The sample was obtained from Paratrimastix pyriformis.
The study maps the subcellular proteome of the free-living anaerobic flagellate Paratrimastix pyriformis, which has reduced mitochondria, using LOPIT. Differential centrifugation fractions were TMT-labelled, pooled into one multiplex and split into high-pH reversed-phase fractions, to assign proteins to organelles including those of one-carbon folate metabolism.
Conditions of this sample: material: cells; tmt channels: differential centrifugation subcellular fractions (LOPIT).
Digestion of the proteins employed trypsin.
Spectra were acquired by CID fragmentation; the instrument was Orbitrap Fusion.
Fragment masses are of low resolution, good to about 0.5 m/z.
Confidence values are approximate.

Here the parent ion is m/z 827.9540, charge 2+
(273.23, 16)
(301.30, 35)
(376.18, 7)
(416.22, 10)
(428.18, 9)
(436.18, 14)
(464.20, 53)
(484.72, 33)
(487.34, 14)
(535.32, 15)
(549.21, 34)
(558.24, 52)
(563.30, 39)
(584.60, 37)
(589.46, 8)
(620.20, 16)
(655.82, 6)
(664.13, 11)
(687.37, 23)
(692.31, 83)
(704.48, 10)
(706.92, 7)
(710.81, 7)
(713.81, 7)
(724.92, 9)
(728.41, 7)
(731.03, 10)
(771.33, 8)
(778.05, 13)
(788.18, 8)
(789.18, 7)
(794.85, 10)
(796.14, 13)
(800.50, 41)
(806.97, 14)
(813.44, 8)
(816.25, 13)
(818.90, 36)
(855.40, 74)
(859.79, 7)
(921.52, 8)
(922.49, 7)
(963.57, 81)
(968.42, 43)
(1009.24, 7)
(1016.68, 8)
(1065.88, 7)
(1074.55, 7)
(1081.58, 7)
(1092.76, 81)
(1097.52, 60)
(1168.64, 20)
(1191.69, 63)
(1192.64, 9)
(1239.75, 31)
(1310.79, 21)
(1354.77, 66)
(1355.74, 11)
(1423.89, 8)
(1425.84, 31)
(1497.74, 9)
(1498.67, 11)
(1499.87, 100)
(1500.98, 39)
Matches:
  (tmt)-AYVEYLEAAALGR, 99%
Modifications: a TMT 6/10/11-plex tag on the N-terminus
Molecular formula: C73[13C]4H120N17[15N]O22
Matched intensity: 65%
Bonds covered: 11 of 12
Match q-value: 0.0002
Protein's organism: Paratrimastix pyriformis
Neutral mass: 1653.893 Da
Matched peaks:
(273.23, 16) (a1)
(301.30, 35) (b1)
(376.18, 7) (unassigned)
(416.22, 10) (y4)
(428.18, 9) (unassigned)
(436.18, 14) (a2)
(464.20, 53) (b2)
(484.72, 33) (unassigned)
(487.34, 14) (y5)
(535.32, 15) (a3)
(549.21, 34) (unassigned)
(558.24, 52) (y6)
(563.30, 39) (b3)
(584.60, 37) (unassigned)
(589.46, 8) (unassigned)
(620.20, 16) (unassigned)
(655.82, 6) (unassigned)
(664.13, 11) (unassigned)
(687.37, 23) (y7)
(692.31, 83) (b4)
(704.48, 10) (unassigned)
(706.92, 7) (unassigned)
(710.81, 7) (unassigned)
(713.81, 7) (unassigned)
(724.92, 9) (unassigned)
(728.41, 7) (unassigned)
(731.03, 10) (unassigned)
(771.33, 8) (unassigned)
(778.05, 13) (unassigned)
(788.18, 8) (unassigned)
(789.18, 7) (unassigned)
(794.85, 10) (unassigned)
(796.14, 13) (unassigned)
(800.50, 41) (y8)
(806.97, 14) (unassigned)
(813.44, 8) (unassigned)
(816.25, 13) (unassigned)
(818.90, 36) (prec-18(2+))
(855.40, 74) (b5)
(859.79, 7) (unassigned)
(921.52, 8) (unassigned)
(922.49, 7) (unassigned)
(963.57, 81) (y9)
(968.42, 43) (b6)
(1009.24, 7) (unassigned)
(1016.68, 8) (unassigned)
(1065.88, 7) (unassigned)
(1074.55, 7) (y10-18)
(1081.58, 7) (unassigned)
(1092.76, 81) (y10)
(1097.52, 60) (b7)
(1168.64, 20) (b8)
(1191.69, 63) (y11)
(1192.64, 9) (y11 M+1)
(1239.75, 31) (b9)
(1310.79, 21) (b10)
(1354.77, 66) (y12)
(1355.74, 11) (y12 M+1)
(1423.89, 8) (b11)
(1425.84, 31) (unassigned)
(1497.74, 9) (unassigned)
(1498.67, 11) (unassigned)
(1499.87, 100) (unassigned)
(1500.98, 39) (unassigned)